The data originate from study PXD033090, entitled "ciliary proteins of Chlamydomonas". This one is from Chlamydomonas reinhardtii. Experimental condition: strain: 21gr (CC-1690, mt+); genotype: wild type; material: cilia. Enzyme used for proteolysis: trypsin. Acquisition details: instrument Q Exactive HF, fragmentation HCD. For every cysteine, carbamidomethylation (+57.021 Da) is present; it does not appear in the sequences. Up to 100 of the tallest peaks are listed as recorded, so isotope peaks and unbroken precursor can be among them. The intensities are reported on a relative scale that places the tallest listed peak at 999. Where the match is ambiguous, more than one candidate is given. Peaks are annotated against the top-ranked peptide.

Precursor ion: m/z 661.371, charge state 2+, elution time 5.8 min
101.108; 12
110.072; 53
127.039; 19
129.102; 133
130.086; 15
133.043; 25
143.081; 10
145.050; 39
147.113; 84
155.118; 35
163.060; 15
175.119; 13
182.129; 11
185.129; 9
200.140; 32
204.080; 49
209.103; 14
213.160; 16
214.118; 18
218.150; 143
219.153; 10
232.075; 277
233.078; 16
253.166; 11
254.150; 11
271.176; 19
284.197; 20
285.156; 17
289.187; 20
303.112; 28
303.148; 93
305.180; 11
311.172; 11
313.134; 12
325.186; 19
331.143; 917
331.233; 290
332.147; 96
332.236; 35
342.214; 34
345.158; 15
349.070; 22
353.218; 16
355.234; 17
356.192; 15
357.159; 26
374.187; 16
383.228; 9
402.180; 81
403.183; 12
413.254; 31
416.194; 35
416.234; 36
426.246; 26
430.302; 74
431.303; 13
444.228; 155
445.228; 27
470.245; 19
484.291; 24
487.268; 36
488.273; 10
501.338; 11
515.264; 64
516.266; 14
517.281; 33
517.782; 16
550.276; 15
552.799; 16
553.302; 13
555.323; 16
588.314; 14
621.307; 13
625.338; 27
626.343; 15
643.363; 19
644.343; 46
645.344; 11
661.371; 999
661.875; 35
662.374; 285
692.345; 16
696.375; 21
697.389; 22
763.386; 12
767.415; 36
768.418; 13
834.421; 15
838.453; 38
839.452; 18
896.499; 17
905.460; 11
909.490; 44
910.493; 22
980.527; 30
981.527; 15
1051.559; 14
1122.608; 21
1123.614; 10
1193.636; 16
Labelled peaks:
| m/z | ion |
|---|---|
| 101.11 | a1 |
| 110.07 | H immonium |
| 129.10 | y1-H2O |
| 130.09 | y1-NH3 |
| 147.11 | y1 |
| 182.13 | b2-H2O |
| 200.14 | b2 |
| 214.12 | internal AAA |
| 218.15 | y2 |
| 219.15 | y2 M+1 |
| 253.17 | b3-H2O |
| 254.15 | b3-NH3 |
| 271.18 | b3 |
| 285.16 | internal AAAA |
| 289.19 | y3 |
| 325.19 | b4-NH3 |
| 342.21 | b4 |
| 413.25 | b5 |
| 426.25 | y4 |
| 484.29 | b6 |
| 517.28 | b13(2+) |
| 517.78 | b13(2+) M+1 |
| 552.80 | b14(2+) |
| 553.30 | b14(2+) M+1 |
| 555.32 | b7 |
| 588.31 | b15(2+) |
| 625.34 | y7 |
| 626.34 | y7 M+1 |
| 661.37 | prec(2+) |
| 661.88 | prec(2+) M+1 |
| 696.38 | y8 |
| 767.42 | y9 |
| 768.42 | y9 M+1 |
| 838.45 | y10 |
| 839.45 | y10 M+1 |
| 896.50 | b12 |
| 909.49 | y11 |
| 910.49 | y11 M+1 |
| 980.53 | y12 |
| 981.53 | y12 M+1 |
| 1051.56 | y13 |
| 1122.61 | y14 |
| 1123.61 | y14 M+1 |
| 1193.64 | y15 |
Top hit: KAAAAAAAAGAAHAAK (very strong, 99%)
Modifications: none
Chemical formula: C56H96N20O17
Explained intensity: 41%
Species: Chlamydomonas reinhardtii
Precursor neutral mass: 1320.727 Da
Order taken from the database: G10-A12